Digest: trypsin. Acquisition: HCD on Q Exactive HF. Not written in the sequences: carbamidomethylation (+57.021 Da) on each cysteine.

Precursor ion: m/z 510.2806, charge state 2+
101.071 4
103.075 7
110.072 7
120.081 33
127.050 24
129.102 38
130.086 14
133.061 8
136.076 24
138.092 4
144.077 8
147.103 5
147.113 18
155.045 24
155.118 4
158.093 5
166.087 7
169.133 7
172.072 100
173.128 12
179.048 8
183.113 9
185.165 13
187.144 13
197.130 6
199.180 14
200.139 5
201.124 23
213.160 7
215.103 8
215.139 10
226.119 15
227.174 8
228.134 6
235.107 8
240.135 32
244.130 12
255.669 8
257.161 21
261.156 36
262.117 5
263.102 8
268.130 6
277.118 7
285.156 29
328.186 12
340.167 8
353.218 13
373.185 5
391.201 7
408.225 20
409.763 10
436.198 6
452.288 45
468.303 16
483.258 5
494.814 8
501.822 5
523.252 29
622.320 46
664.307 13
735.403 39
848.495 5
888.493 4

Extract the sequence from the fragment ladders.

The precursor appears at m/z 510.2806 with charge 2+; its neutral mass is 1018.547 Da.

Reading the y ions from the C-terminus, with water plus a proton (19.018) as the start:
y1 147.113: +128.095 = K
y2 261.156: +114.043 = N
y3 408.225: +147.069 = F
y4 523.252: +115.027 = D
y5 622.320: +99.068 = V
y6 735.403: +113.083 = L/I
y7 848.495: +113.092 = L/I
Beyond the last y ion, up to the whole peptide (MH+): 171.06 = possibly G + N

We read the b series from the N-terminus, starting from a proton (1.007):
b2 172.072: +171.065 = possibly G + N
b3 285.156: +113.084 = L/I

Result: [171.065 Da]LLVDFNK, incomplete where a mass is shown. Read L as L or I.

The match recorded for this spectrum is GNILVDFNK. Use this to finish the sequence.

171.065 = GN (calculated 171.064)
The whole peptide comes to 1018.545 Da, against 1018.547 measured.

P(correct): 99%
Peak labels: b2+ (172.072), y5+ (622.320), y6+ (735.403), y1-H2O+ (129.102), y2+ (261.156), Imm-F (120.081), y4+ (523.252), b3+ (285.156), b2-NH3+ (155.045), a3+ (257.161), y3+ (408.225), y1+ (147.113), int IL-CO (199.180), y1-NH3+ (130.086), int LV-CO (185.165), y2-NH3+ (244.130), int LVD (328.186), a2+ (144.077), int IL (227.174), int VD (215.103), int DF-CO (235.107), int DF (263.102), y3-NH3+ (391.201), int LV (213.160), int NI (228.134), b3-NH3+ (268.130), y7+ (848.495), int NI-CO (200.139), int FN (262.117)